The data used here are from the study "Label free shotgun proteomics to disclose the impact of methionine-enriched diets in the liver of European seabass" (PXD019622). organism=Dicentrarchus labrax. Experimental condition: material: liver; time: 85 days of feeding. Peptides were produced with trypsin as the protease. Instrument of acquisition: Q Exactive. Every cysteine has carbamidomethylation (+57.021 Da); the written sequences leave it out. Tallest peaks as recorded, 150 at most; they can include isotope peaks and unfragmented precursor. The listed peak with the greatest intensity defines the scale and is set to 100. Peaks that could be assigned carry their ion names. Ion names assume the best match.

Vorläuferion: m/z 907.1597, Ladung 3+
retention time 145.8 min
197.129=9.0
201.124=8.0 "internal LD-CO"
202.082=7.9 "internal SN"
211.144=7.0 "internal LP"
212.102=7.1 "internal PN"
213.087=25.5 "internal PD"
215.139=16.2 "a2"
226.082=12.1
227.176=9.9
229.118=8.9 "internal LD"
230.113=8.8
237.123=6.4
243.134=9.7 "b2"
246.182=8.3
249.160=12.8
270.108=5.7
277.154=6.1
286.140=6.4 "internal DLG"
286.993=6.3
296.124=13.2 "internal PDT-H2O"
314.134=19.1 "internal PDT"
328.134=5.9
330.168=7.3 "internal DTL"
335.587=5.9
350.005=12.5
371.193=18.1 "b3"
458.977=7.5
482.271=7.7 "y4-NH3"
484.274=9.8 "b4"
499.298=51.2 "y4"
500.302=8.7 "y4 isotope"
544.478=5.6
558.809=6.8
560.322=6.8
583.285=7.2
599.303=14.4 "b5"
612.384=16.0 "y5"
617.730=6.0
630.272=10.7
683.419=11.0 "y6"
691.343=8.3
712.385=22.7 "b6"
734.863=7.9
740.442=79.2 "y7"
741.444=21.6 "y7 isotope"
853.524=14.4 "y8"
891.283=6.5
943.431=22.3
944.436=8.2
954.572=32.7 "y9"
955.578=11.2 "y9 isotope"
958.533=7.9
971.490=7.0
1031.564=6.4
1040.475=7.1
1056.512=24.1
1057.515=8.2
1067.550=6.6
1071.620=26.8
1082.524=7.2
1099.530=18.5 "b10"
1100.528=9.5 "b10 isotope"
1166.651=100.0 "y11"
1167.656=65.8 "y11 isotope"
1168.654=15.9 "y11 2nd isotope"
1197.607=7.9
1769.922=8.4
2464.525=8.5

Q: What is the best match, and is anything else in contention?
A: LEQLDLGSNELEVLPDTLGALPNLR
Match probability: 99%